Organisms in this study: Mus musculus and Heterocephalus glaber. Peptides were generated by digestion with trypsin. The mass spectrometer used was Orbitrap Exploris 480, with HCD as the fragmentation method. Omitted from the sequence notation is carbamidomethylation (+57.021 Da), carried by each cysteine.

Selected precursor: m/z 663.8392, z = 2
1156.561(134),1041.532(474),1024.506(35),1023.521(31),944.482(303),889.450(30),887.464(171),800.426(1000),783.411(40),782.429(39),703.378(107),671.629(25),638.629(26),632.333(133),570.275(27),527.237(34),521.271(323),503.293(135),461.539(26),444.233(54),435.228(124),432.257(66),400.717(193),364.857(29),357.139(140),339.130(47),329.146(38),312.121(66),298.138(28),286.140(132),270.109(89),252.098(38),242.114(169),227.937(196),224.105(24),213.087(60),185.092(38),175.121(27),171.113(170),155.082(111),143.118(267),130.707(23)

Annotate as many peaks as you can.
175.121 = y1 | 432.257 = y4 | 503.293 = y5 | 632.333 = y6 | 703.378 = y7 | 800.426 = y8 | 400.717 = y8++ | 887.464 = y9 | 444.233 = y9++ | 944.482 = y10 | 1041.532 = y11 | 521.271 = y11++ | 1156.561 = y12 | 171.113 = b2 | 286.140 = b3 | 435.228 = y9-H2O++ | 1023.521 = y11-H2O | 1024.506 = y11-NH3 | 570.275 = y12-NH3++ | 143.118 = a2 | 155.082 = int PG | 185.092 = int SP | 213.087 = int DP | 224.105 = int PGS-H2O | 242.114 = int PGS | 270.109 = int DPG | 298.138 = int PAE | 357.139 = int DPGS

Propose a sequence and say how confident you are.
1) AVDPGSPAEASGLR (0.99)